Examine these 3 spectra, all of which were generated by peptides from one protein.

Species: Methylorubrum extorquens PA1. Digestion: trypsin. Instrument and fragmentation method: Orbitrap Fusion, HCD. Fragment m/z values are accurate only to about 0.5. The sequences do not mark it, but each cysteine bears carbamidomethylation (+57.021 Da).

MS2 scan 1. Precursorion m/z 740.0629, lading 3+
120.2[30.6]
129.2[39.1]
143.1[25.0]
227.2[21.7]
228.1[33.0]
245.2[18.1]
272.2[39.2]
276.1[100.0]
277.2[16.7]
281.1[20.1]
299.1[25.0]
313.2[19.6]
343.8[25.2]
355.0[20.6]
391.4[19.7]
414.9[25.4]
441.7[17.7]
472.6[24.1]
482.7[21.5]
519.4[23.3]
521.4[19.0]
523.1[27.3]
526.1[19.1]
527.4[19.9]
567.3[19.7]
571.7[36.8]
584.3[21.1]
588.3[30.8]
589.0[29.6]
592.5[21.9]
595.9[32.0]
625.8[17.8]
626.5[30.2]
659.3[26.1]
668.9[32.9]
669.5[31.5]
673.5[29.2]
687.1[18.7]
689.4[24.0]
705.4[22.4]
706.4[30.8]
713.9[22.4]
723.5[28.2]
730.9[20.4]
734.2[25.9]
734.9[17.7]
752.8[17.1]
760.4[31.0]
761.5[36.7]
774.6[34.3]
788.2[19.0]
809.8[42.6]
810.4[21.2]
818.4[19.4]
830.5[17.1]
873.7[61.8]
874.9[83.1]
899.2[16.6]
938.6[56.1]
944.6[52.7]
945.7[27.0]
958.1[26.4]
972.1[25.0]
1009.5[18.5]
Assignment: EDVKEAFAGDIVALAGLKDTR, probability 0.99
Fragment ions: {"276.1": "y2+", "391.4": "y3+", "519.4": "y4+", "689.4": "y6+", "760.4": "y7+", "944.6": "y9+", "809.8": "y16++", "245.2": "b2+", "588.3": "b11++", "673.5": "b13++", "972.1": "b19++", "227.2": "b2-H2O+", "584.3": "b5-NH3+", "873.7": "y8+ or y17++", "734.2": "precursor-H2O+++", "120.2": "imm F", "945.7": "y9+ iso1"}

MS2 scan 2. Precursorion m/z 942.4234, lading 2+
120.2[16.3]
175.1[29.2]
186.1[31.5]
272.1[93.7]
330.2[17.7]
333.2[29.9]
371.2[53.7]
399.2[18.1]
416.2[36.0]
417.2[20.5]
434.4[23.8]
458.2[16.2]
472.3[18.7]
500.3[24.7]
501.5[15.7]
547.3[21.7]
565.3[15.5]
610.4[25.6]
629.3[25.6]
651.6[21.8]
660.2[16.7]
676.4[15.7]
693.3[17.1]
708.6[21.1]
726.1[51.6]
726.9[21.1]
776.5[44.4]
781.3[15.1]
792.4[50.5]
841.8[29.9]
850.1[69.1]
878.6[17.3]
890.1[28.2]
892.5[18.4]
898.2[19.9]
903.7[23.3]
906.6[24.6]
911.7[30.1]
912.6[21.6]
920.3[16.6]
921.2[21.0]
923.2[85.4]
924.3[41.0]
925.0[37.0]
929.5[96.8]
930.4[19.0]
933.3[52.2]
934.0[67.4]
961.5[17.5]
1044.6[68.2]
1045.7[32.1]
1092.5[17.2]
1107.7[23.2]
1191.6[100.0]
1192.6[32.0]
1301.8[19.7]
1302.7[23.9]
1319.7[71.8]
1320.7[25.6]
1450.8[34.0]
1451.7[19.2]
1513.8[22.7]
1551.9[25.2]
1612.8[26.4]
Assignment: ANFTMQFDHYEEVPR, probability 0.99
Fragment ions: {"175.1": "y1+", "272.1": "y2+", "371.2": "y3+", "500.3": "y4+", "629.3": "y5+", "792.4": "y6+", "929.5": "y7+", "1044.6": "y8+", "1191.6": "y9+", "1319.7": "y10+", "660.2": "y10++", "1450.8": "y11+", "726.1": "y11++", "776.5": "y12++", "850.1": "y13++", "186.1": "b2+", "333.2": "b3+", "434.4": "b4+", "565.3": "b5+", "693.3": "b6+", "1092.5": "b9+", "1612.8": "b13+", "1302.7": "y10-NH3+", "416.2": "b4-H2O+", "547.3": "b5-H2O+", "676.4": "b6-NH3+", "933.3": "precursor-H2O++", "120.2": "imm F", "930.4": "y7+ iso1", "1045.7": "y8+ iso1", "1192.6": "y9+ iso1", "1320.7": "y10+ iso1", "1451.7": "y11+ iso1"}

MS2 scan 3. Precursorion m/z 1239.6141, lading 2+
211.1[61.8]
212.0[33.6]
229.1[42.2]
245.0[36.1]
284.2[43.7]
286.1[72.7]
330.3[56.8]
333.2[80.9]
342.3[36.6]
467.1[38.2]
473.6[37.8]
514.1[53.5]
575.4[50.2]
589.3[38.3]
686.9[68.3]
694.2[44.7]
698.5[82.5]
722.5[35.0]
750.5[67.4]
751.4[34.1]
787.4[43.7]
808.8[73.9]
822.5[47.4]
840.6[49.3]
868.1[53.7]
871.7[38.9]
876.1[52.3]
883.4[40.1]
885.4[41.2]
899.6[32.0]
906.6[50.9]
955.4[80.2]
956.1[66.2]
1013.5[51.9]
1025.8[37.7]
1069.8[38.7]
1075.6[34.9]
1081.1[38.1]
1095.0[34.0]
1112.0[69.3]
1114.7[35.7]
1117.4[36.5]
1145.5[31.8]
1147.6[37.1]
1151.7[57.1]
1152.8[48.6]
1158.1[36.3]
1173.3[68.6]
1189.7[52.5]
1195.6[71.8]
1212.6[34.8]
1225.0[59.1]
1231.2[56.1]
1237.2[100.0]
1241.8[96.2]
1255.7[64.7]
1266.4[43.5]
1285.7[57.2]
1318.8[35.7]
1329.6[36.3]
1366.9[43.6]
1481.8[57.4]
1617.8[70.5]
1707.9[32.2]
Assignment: VELIDGAYHDVDSSALAFEIASR, probability 0.99
Fragment ions: {"333.2": "y3+", "575.4": "y5+", "722.5": "y6+", "906.6": "y8+", "1151.7": "y11+", "1617.8": "y15+", "229.1": "b2+", "342.3": "b3+", "698.5": "b7+", "1212.6": "b11+", "211.1": "b2-H2O+", "1152.8": "y11+ iso1"}

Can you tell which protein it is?
Elongation factor G (fusA, A9W4P8).

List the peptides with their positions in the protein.
EDVKEAFAGDIVALAGLKDTR (364-384), VELIDGAYHDVDSSALAFEIASR (564-586), ANFTMQFDHYEEVPR (666-680).

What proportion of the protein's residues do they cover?
The peptides cover 59 of the 691 residues, i.e. 9%.